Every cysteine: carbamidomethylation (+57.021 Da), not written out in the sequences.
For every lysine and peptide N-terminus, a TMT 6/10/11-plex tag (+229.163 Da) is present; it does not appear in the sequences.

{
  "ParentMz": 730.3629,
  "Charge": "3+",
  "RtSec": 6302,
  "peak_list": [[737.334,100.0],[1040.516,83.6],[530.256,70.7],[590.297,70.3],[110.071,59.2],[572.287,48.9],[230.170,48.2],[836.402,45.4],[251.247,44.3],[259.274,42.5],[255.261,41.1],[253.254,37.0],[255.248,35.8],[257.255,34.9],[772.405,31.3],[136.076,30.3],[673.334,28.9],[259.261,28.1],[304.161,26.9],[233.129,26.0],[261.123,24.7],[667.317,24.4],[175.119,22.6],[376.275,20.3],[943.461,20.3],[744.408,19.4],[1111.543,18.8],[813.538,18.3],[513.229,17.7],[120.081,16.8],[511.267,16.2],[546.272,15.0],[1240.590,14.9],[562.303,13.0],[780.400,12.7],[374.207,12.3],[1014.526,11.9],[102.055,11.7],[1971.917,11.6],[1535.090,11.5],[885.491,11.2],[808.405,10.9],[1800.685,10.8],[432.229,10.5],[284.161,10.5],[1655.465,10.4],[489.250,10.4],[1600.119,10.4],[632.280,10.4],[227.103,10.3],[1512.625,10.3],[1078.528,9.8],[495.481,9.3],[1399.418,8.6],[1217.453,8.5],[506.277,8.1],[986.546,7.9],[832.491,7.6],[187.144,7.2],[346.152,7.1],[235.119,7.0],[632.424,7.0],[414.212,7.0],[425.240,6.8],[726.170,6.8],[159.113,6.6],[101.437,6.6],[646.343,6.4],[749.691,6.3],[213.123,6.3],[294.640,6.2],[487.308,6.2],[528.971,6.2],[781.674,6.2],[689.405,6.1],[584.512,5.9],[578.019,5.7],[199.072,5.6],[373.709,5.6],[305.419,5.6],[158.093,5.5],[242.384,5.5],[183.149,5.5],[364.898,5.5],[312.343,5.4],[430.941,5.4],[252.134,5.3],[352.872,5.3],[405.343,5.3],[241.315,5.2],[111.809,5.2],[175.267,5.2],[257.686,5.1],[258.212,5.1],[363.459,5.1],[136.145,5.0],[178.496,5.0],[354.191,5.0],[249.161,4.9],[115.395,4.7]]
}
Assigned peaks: 737.334 b5 | 1040.516 y8 | 530.256 y4 | 590.297 b4 | 110.071 immonium H | 572.287 b4-H2O | 230.170 whole tag | 836.402 b6 | 772.405 b6-CH4SO | 136.076 immonium Y | 673.334 b5-CH4SO | 304.161 y2 | 233.129 internal PY-CO | 261.123 internal PY | 667.317 y5 | 175.119 y1 | 943.461 y7 | 1111.543 y9 | 513.229 y4-NH3 | 511.267 internal PYLH | 1240.590 y10 | 562.303 a4 | 780.400 y6 | 374.207 internal PYL | 1014.526 b8-CH4SO | 102.055 immonium E | 885.491 b7-CH4SO | 808.405 a6 | 432.229 b2 | 489.250 b3 | 227.103 internal PE | 1078.528 b8 | 235.119 internal HP | 414.212 internal YLH | 158.093 y1-NH3
Peptide call: SDGTM[Oxidation]VLEAPYLHPEER
Probability correct: 99%
Modifications: oxidation on M5; Chemical formula: C92[13C]4H150N23[15N]O32S; Error: -0.2 ppm; Explained intensity: 58%; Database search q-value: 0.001; Measured neutral mass: 2188.067 Da

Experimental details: Sample from Mytilus galloprovincialis. Experimental condition: run type: fraction series; material: hemocytes; tmt mix: 5 control and 5 Vibrio splendidus infected pools; fraction: high pH fraction 3. Proteins were subjected to digestion with trypsin. Mass spectrometer: LTQ Orbitrap Elite.